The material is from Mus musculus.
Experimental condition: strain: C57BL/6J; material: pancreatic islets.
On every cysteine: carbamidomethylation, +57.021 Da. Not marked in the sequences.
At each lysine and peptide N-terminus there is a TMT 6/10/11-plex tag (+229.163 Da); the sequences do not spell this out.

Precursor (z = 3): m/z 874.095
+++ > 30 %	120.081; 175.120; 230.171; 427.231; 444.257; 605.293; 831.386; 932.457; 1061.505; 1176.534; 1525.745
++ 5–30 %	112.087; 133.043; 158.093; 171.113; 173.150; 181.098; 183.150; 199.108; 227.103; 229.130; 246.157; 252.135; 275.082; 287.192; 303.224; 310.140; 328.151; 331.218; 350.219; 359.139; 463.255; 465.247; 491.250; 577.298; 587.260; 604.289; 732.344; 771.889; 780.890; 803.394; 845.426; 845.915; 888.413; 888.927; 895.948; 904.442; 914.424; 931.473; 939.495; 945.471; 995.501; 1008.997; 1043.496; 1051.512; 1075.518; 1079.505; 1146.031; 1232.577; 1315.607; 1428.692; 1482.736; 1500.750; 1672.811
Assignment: TCNPETFPLRNESLQCPTAR (0.90)
Modifications: only the fixed ones
Theoretical neutral mass: 2619.2736 Da
Bonds covered: 12 of 19
Species: Mus musculus
Observed mass: 2619.263 Da
Annotated peaks:
ion	m/z
imm(R-NH3)	112.09
imm(F)	120.08
imm(C(cam))	133.04
y1-NH3	158.09
internal PT-CO	171.11
y1	175.12
internal PT-H2O	181.10
internal PT	199.11
internal PE	227.10
y2-NH3	229.13
intact tag	230.17
y2	246.16
internal CN	275.08
a1	303.22
internal PET-H2O	310.14
internal PET	328.15
b1	331.22
internal CPT	359.14
y4-NH3	427.23
y4	444.26
a2	463.26
b2	491.25
a3	577.30
y5	604.29
b3	605.29
y6	732.34
b11-NH3²⁺	771.89
a5	803.39
b5	831.39
y7	845.43
b6-H2O	914.42
b15²⁺	1009.00
y9-H2O	1043.50
a7	1051.51
y9	1061.51
b7	1079.51